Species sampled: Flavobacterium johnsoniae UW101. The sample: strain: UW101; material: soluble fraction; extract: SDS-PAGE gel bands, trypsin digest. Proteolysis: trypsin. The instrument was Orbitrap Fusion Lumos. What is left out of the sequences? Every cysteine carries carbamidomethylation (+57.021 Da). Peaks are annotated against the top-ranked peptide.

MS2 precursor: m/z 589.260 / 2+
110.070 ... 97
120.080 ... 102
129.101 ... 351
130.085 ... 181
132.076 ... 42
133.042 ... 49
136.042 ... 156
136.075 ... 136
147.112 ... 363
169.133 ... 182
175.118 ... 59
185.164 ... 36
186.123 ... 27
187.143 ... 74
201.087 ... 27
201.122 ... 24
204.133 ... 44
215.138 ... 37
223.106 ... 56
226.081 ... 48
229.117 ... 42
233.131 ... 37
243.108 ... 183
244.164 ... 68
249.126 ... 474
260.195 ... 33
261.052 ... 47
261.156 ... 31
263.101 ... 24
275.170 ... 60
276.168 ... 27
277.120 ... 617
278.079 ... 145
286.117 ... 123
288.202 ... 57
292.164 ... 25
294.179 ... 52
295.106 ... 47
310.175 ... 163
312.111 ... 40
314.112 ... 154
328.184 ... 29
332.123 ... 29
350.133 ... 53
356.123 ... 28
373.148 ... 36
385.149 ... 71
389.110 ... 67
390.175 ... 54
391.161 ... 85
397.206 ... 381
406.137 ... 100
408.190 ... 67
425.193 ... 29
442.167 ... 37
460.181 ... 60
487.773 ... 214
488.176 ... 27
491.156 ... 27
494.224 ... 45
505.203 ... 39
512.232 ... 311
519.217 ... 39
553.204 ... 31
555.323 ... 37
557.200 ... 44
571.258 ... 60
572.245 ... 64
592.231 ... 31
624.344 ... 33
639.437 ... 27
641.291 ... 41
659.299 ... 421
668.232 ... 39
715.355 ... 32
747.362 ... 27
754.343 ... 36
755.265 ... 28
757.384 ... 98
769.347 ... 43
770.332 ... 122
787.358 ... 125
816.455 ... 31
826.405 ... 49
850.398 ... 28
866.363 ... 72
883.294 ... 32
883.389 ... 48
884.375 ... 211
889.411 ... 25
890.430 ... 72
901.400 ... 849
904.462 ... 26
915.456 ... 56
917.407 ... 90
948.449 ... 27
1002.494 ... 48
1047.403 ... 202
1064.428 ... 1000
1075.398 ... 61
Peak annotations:
147.112	y1
310.175	y2
397.206	y3
512.232	y4
659.299	y5
787.358	y6
901.400	y7
1064.428	y8
277.120	b2
391.161	b3
519.217	b4
129.101	y1-18
130.085	y1-17
292.164	y2-18
494.224	y4-18
641.291	y5-18
769.347	y6-18
770.332	y6-17
883.389	y7-18
884.375	y7-17
1047.403	y8-17
373.148	b3-18
249.126	a2
243.108	internal NQ
263.101	internal FD
278.079	internal M[+31.9898]N
332.123	internal FDS-18
350.133	internal FDS
390.175	internal NQF
406.137	internal M[+31.9898]NQ
505.203	internal NQFD
553.204	internal M[+31.9898]NQF
120.080	Imm-F
136.075	Imm-Y
Best match: IM[+31.9898]NQFDSYK (confidence 0.90)
Modifications: dioxidation on M2; Elemental formula: C51H76N12O18S; Calculated mass: 1176.5121 Da; Explained intensity: 66%; Protein: 4-hydroxy-tetrahydrodipicolinate reductase (dapB, A5FNI0); Position in protein: 116-124; Order not fixed by the main ion series: none